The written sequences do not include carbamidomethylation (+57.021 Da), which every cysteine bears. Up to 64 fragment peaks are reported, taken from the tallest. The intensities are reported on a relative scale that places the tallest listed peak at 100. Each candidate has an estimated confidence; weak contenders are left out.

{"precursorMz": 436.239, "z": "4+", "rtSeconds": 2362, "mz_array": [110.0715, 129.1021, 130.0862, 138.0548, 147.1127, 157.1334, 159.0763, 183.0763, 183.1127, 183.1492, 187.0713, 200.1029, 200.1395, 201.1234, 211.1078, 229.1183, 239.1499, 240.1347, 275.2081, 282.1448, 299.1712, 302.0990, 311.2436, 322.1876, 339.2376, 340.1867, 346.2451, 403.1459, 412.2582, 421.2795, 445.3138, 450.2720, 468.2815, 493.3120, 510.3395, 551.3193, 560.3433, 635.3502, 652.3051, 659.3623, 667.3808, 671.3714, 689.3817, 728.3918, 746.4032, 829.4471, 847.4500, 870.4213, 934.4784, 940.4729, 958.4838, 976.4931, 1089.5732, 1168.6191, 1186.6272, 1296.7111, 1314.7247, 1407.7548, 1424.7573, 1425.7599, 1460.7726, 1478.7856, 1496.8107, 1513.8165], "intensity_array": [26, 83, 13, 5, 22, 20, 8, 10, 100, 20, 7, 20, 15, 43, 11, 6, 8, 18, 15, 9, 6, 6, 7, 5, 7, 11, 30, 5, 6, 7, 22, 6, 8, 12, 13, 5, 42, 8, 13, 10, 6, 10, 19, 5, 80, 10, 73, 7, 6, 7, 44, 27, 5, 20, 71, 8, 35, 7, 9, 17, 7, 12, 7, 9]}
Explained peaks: y1 = 147.11 | y2 = 275.21 | y3 = 346.25 | y4 = 445.31 | y5 = 560.34 | y6 = 689.38 | y7 = 746.40 | y8 = 847.45 | y9 = 976.49 | y10 = 1089.57 | y11 = 1186.63 | y12 = 1314.72 | y14 = 1513.82 | b2 = 229.12 | y1-H2O = 129.10 | y1-NH3 = 130.09 | y6-H2O = 671.37 | y7-H2O = 728.39 | y8-H2O = 829.45 | y9-H2O = 958.48 | y11-H2O = 1168.62 | y12-H2O = 1296.71 | y13-H2O = 1424.76 | y13-NH3 = 1425.76 | b2-H2O = 211.11 | b3-H2O = 282.14 | b6-H2O = 635.35 | a2 = 201.12 | internal TG = 159.08 | internal GE = 187.07 | internal AQ = 200.10 | internal AK = 200.14 | internal VAQ = 299.17 | internal GED = 302.10 | internal KPI = 339.24 | internal PIE = 340.19 | internal TGED = 403.15 | internal KPIE = 468.28
Plausible peptides:
1. EVAQKPIETGEDVAKK - 0.99
Modifications: none | Formula: C75H128N20O27 | Backbone bonds with an ion: 13 of 15 | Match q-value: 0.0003 | Precursor neutral mass: 1740.927 Da | Order not fixed by the main ion series: E1-V2, A3-Q4

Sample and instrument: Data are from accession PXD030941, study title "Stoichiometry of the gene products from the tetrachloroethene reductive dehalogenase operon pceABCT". Digestion protease: trypsin. What were the spectra measured on? Orbitrap Exploris 480.